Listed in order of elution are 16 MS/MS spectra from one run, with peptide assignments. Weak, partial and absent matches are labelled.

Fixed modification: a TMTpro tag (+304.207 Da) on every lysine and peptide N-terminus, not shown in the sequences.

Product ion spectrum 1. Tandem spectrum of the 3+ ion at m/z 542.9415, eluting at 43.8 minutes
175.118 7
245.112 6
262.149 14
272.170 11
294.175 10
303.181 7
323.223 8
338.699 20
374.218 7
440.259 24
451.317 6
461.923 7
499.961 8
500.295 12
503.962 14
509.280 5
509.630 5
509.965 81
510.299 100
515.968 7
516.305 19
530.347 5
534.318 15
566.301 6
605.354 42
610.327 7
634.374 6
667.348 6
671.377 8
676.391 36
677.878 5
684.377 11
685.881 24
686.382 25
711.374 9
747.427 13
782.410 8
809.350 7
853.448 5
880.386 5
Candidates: {"AASAAAATTS(ph)PAPR": 0.95}
Modified residues: phosphorylation on S10 | Precursor mass error: -4.4 ppm | Order not shown by the fragments: A1-S3, T8-S10, P11-A12
Ion assignments: 175.118 (y1); 272.170 (y2); 440.259 (y4); 509.280 (y5-98); 516.305 (b3-18); 534.318 (b3); 605.354 (b4); 610.327 (y6-98); 676.391 (b5); 711.374 (y7-98); 747.427 (b6); 782.410 (y8-98); 809.350 (y7); 853.448 (y9-98); 880.386 (y8)

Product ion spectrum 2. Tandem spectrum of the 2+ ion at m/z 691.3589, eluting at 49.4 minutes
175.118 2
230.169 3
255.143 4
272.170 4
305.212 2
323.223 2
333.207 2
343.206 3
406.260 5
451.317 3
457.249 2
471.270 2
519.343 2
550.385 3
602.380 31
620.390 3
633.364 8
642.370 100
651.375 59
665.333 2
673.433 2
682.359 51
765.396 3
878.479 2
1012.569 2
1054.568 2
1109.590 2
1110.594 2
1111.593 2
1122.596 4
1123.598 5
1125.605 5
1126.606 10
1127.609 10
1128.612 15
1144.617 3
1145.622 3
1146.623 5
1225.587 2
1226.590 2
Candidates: {"TIT(ph)PQNAPR": 0.99}
Modified residues: phosphorylation on T3 | Precursor mass error: -4.0 ppm | Order not shown by the fragments: P4-Q5
Ion assignments: 175.118 (y1); 255.143 (y2-17); 272.170 (y2); 305.212 (intact tag); 343.206 (y3); 406.260 (b1); 457.249 (y4); 519.343 (b2); 602.380 (b3-98); 642.370 (prec-98^2+); 665.333 (y6-17); 682.359 (y6); 765.396 (y7-98); 878.479 (y8-98); 1012.569 (b7-98)

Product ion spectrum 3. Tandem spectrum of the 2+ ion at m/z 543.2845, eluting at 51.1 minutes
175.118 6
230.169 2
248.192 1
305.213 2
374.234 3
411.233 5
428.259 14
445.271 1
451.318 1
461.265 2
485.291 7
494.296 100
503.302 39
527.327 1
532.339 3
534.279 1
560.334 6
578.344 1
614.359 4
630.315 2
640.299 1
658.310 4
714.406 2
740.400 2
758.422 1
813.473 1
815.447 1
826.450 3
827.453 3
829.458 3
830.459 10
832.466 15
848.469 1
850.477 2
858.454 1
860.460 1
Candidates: {"S(ph)SVPGVR": 0.98}
Modified residues: phosphorylation on S1 | Precursor mass error: -5.4 ppm | Order not shown by the fragments: P4-V6
Ion assignments: 175.118 (y1); 305.213 (intact tag); 411.233 (y4-17); 428.259 (y4); 461.265 (b2-98); 494.296 (prec-98^2+); 527.327 (y5); 534.279 (prec-18^2+); 560.334 (b3-98); 614.359 (y6); 630.315 (a3); 640.299 (b3-18); 658.310 (b3); 714.406 (b5-98); 813.473 (b6-98)

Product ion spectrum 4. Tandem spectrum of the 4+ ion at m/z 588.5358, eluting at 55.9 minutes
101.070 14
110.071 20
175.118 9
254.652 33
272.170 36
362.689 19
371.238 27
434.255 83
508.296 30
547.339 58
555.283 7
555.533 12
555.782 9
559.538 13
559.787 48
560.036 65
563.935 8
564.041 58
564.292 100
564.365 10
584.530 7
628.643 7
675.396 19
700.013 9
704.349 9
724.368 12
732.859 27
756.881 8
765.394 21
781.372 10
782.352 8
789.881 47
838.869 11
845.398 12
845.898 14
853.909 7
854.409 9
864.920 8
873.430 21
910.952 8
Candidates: {"EIQNGTLRES(ph)DSEHVPR": 0.60, "EIQNGT(ph)LRESDSEHVPR": 0.35}
Ion assignments (best match): 101.070 (Q immonium); 110.071 (H immonium); 175.118 (y1); 254.652 (y4^2+); 272.170 (y2); 362.689 (y6^2+); 371.238 (y3); 434.255 (b1); 508.296 (y4); 547.339 (b2); 564.041 (prec-98^4+); 564.292 (prec-98^4+ isotope); 675.396 (b3); 704.349 (y12-98^2+); 724.368 (y6); 732.859 (y13-98^2+); 765.394 (b11-98^2+); 789.881 (y14-98^2+); 838.869 (y14^2+); 853.909 (y15-98^2+); 854.409 (y15-98^2+ isotope); 873.430 (b13-98^2+)

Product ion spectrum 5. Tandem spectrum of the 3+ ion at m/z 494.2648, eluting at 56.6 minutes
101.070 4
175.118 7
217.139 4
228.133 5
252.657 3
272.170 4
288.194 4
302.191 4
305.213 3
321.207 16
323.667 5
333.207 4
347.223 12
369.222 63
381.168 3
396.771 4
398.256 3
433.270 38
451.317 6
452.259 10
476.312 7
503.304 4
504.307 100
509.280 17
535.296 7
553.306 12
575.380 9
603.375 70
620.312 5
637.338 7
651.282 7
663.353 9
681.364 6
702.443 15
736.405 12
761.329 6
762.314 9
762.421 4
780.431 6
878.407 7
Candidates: {"QAVVQTT(ph)PPR": 0.98}
Modified residues: phosphorylation on T7 | Precursor mass error: -3.1 ppm | Order not shown by the fragments: T6-T7
Ion assignments: 101.070 (Q immonium); 175.118 (y1); 228.133 (internal-VQ); 272.170 (y2); 305.213 (intact tag); 369.222 (y3); 381.168 (y6-18^2+); 433.270 (b1); 452.259 (y4-98); 476.312 (a2); 504.307 (b2); 553.306 (y5-98); 575.380 (a3); 603.375 (b3); 651.282 (y5); 681.364 (y6-98); 702.443 (b4); 761.329 (y6-18); 762.314 (y6-17); 780.431 (y7-98); 878.407 (y7)

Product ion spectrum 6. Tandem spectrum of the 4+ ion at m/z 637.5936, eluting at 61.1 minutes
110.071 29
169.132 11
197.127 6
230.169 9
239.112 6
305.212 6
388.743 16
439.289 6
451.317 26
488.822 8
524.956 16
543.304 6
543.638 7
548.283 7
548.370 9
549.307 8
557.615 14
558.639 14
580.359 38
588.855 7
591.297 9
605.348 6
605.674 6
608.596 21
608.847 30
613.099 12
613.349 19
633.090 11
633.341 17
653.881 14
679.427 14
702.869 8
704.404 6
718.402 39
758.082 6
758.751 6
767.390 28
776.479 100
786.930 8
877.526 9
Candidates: {"KAS(ph)VSNEEHTPVEK": 0.95}
Modified residues: phosphorylation on S3 | Precursor mass error: -4.3 ppm | Order not shown by the fragments: K1-E7
Ion assignments: 110.071 (H immonium); 169.132 (internal-PV-28); 197.127 (internal-PV); 239.112 (internal-HT); 305.212 (intact tag); 388.743 (y4^2+); 439.289 (b3-98^2+); 451.317 (y1); 488.822 (b4-98^2+); 557.615 (b9^3+); 580.359 (y2); 591.297 (b10^3+); 613.099 (prec-98^4+); 613.349 (prec-98^4+ isotope); 633.090 (prec-18^4+); 633.341 (prec-17^4+); 653.881 (b7-98^2+); 679.427 (y3); 702.869 (b7^2+); 718.402 (b8-98^2+); 767.390 (b8^2+); 776.479 (y4); 786.930 (b9-98^2+); 877.526 (y5)

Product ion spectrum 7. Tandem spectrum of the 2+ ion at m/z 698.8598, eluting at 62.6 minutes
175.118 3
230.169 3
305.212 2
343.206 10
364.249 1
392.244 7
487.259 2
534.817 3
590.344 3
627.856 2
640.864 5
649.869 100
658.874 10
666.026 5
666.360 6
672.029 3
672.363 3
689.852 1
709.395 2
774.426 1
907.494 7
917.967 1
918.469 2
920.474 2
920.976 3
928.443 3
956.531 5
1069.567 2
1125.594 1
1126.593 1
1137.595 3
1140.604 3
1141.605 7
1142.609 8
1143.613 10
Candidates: {"SPTPSLS(ph)PAR": 0.95}
Modified residues: phosphorylation on S7 | Precursor mass error: -2.4 ppm | Order not shown by the fragments: P2-T3, P4-S5, L6-S7, P8-A9
Ion assignments: 175.118 (y1); 305.212 (intact tag); 343.206 (y3); 364.249 (a1); 392.244 (b1); 590.344 (b3); 649.869 (prec-98^2+); 689.852 (prec-18^2+); 709.395 (y7-98); 774.426 (b5); 907.494 (y9-98); 956.531 (b7-98)

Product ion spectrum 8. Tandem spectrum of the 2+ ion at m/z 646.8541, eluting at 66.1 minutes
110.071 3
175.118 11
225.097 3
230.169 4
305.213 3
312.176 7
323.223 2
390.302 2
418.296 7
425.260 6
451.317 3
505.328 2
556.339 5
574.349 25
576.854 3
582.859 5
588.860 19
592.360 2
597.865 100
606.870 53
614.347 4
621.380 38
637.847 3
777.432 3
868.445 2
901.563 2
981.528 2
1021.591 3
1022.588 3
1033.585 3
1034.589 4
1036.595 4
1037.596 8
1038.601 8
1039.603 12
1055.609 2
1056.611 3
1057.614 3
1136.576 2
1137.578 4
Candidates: {"LSS(ph)PVLHR": 0.99}
Modified residues: phosphorylation on S3 | Precursor mass error: -2.9 ppm | Order not shown by the fragments: P4-V5
Ion assignments: 110.071 (H immonium); 175.118 (y1); 305.213 (intact tag); 312.176 (y2); 390.302 (a1); 418.296 (b1); 425.260 (y3); 505.328 (b2); 574.349 (b3-98); 597.865 (prec-98^2+); 621.380 (y5); 637.847 (prec-18^2+); 777.432 (y7-98); 868.445 (b5); 981.528 (b6)

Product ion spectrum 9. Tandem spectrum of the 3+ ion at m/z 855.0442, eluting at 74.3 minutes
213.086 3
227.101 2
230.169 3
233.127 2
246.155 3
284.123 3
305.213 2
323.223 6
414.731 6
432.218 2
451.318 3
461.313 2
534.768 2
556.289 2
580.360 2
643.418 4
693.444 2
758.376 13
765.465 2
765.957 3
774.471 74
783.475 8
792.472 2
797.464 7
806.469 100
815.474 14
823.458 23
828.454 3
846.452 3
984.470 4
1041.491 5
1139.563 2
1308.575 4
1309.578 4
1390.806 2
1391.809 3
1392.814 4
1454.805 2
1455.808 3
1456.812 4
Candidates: {"PYSGFPDAS(ph)SEGPEPTQGEAR": 0.50, "PYSGFPDASS(ph)EGPEPTQGEAR": 0.40}
Ion assignments (best match): 246.155 (y2); 305.213 (intact tag); 432.218 (y4); 758.376 (y7); 984.470 (y9); 1041.491 (y10); 1139.563 (b8)

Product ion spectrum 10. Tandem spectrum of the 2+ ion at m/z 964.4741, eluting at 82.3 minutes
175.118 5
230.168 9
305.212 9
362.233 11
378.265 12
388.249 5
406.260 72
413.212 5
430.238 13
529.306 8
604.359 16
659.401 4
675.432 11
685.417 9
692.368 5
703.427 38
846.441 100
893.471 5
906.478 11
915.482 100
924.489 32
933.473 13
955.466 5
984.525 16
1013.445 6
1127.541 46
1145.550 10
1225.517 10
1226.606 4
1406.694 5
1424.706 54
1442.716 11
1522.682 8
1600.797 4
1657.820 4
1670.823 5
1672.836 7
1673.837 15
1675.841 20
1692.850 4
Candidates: {"TPTVPDS(ph)PGYVGPTR": 0.75}
Ion assignments: 175.118 (y1); 305.212 (intact tag); 378.265 (a1); 406.260 (b1); 413.212 (y4-17); 430.238 (y4); 529.306 (y5); 604.359 (b3); 675.432 (a4); 685.417 (b4-18); 692.368 (y6); 703.427 (b4); 846.441 (y8); 915.482 (prec-98^2+); 955.466 (prec-18^2+); 984.525 (b7-98); 1013.445 (y9); 1127.541 (y11-98); 1225.517 (y11); 1226.606 (y12-98); 1424.706 (y14-98); 1522.682 (y14)

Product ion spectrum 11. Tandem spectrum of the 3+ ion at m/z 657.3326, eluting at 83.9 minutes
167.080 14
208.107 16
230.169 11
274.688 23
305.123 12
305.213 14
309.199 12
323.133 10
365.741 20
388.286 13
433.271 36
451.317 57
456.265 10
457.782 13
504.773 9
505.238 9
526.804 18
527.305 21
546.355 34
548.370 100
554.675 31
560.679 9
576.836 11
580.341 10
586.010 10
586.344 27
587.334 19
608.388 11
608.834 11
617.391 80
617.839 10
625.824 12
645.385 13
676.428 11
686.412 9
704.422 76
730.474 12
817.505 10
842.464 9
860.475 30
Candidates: {"QIASSS(ph)PSLS(ph)PK": 0.80, "QIASS(ph)SPSLS(ph)PK": 0.20}
Ion assignments (best match): 274.688 (y2^2+); 305.213 (intact tag); 309.199 (y3-98^2+); 365.741 (y4-98^2+); 433.271 (b1); 451.317 (y1); 457.782 (y6-98^2+); 546.355 (b2); 548.370 (y2); 617.391 (b3); 676.428 (a4); 686.412 (b4-18); 704.422 (b4); 730.474 (y4-98); 817.505 (y5-98); 860.475 (b6-98)

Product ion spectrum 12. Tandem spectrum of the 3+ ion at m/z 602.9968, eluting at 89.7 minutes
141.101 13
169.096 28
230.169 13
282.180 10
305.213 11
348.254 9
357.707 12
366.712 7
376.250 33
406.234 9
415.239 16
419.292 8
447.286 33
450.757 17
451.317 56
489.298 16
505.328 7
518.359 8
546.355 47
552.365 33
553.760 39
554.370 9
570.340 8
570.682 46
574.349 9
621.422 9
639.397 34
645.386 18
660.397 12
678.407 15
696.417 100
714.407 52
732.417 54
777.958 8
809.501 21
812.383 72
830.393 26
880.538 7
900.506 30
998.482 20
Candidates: {"SLS(ph)ASPALGSTK": 0.95}
Modified residues: phosphorylation on S3 | Precursor mass error: -5.5 ppm | Order not shown by the fragments: S1-L2, S3-S5
Ion assignments: 141.101 (internal-PA-28); 169.096 (internal-PA); 282.180 (internal-PAL); 305.213 (intact tag); 451.317 (y1); 489.298 (y7^2+); 505.328 (b2); 552.365 (y2); 570.340 (prec-98^3+); 574.349 (b3-98); 639.397 (y3); 645.386 (b4-98); 678.407 (y4-18); 696.417 (y4); 732.417 (b5-98); 809.501 (y5); 812.383 (b5-18); 830.393 (b5); 880.538 (y6); 900.506 (b7-98); 998.482 (b7)

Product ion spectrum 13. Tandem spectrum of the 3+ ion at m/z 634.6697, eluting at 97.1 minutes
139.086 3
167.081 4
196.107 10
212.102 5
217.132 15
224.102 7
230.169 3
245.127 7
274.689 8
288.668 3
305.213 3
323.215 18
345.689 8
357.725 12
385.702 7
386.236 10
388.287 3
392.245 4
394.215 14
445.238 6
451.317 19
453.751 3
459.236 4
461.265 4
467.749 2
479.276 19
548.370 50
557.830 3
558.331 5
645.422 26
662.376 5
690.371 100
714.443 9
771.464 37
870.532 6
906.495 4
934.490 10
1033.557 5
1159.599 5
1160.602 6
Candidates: {"SSPNPFVGS(ph)PPK": 0.99}
Modified residues: phosphorylation on S9 | Precursor mass error: -3.8 ppm | Order not shown by the fragments: P3-N4, P5-F6, G8-S9
Ion assignments: 212.102 (internal-PN); 217.132 (internal-PF-28); 245.127 (internal-PF); 274.689 (y2^2+); 305.213 (intact tag); 323.215 (y3^2+); 357.725 (y4-98^2+); 386.236 (y5-98^2+); 392.245 (b1); 451.317 (y1); 461.265 (b2-18); 479.276 (b2); 548.370 (y2); 557.830 (y8-98^2+); 558.331 (y8-98^2+ isotope); 645.422 (y3); 662.376 (a4); 690.371 (b4); 714.443 (y4-98); 771.464 (y5-98); 870.532 (y6-98); 906.495 (a6); 934.490 (b6); 1033.557 (b7); 1159.599 (b9-98); 1160.602 (b9-98 isotope)

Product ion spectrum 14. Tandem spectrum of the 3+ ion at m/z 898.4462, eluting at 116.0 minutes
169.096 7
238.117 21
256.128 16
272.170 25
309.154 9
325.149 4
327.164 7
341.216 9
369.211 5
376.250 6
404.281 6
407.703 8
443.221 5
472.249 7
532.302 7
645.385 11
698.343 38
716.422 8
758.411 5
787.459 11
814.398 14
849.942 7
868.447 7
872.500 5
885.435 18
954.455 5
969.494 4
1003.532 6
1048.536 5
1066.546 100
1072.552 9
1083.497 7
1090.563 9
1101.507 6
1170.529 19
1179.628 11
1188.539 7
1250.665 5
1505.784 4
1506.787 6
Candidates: {"ASS(ph)LAASESPASALPTGIPEAEPR": 0.55, "AS(ph)SLAASESPASALPTGIPEAEPR": 0.40}
Ion assignments (best match): 169.096 (internal-PA); 238.117 (internal-SPA-18); 256.128 (internal-SPA); 272.170 (y2); 327.164 (internal-PASA); 369.211 (internal-SALP); 376.250 (b1); 472.249 (y4); 532.302 (b3-98); 645.385 (b4-98); 698.343 (y6); 716.422 (b5-98); 787.459 (b6-98); 814.398 (b5); 868.447 (y8); 885.435 (b6); 954.455 (b7-18); 969.494 (y9); 1003.532 (b8-98); 1048.536 (y10-18); 1066.546 (y10); 1083.497 (b8-18); 1090.563 (b9-98); 1101.507 (b8); 1170.529 (b9-18); 1179.628 (y11); 1188.539 (b9); 1250.665 (y12); 1505.784 (y15); 1506.787 (y15 isotope)

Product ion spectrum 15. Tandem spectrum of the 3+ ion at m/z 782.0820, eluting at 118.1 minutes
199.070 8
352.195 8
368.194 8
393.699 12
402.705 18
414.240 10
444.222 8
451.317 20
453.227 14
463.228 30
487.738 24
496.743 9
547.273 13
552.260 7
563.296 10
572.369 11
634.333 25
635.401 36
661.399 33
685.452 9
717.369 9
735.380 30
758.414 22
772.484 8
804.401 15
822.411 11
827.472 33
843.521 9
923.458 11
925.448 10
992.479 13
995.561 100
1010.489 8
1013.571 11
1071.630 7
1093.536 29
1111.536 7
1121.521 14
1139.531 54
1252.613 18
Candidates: {"PAVLSALDQSQS(ph)QPSK": 0.50, "PAVLSALDQS(ph)QSQPSK": 0.40}
Ion assignments (best match): 451.317 (y1); 572.369 (b3); 635.401 (y3); 685.452 (b4); 772.484 (b5); 843.521 (b6); 1071.630 (b8)

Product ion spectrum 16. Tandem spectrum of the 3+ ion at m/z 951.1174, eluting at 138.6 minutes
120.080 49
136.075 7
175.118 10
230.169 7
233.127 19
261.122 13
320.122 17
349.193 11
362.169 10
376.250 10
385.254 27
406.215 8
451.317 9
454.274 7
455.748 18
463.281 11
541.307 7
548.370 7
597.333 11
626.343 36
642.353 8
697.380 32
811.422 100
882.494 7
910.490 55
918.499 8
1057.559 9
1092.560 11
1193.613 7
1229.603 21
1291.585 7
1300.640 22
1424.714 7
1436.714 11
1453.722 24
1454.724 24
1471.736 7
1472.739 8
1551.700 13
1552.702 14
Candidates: {"ASYANVFGDAPYTSSYLTSS(ph)PIR": 0.95}
Modified residues: phosphorylation on S20 | Precursor mass error: -4.7 ppm | Order not shown by the fragments: G8-D9, P11-Y12, T13-S20, P21-I22
Ion assignments: 120.080 (F immonium); 136.075 (Y immonium); 175.118 (y1); 233.127 (internal-PY-28); 261.122 (internal-PY); 320.122 (internal-FGD); 362.169 (internal-PYT); 376.250 (b1); 385.254 (y3); 454.274 (y4-98); 463.281 (b2); 541.307 (y5-98); 626.343 (b3); 642.353 (y6-98); 697.380 (b4); 811.422 (b5); 882.494 (a6); 910.490 (b6); 918.499 (y8-98); 1057.559 (b7); 1092.560 (y10-98); 1193.613 (y11-98); 1229.603 (b9); 1291.585 (y11); 1300.640 (b10); 1453.722 (y13-98); 1454.724 (y13-98 isotope); 1551.700 (y13); 1552.702 (y13 isotope)

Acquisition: Recorded for this sample: fraction: 5. enzyme=trypsin. Fragmentation = HCD.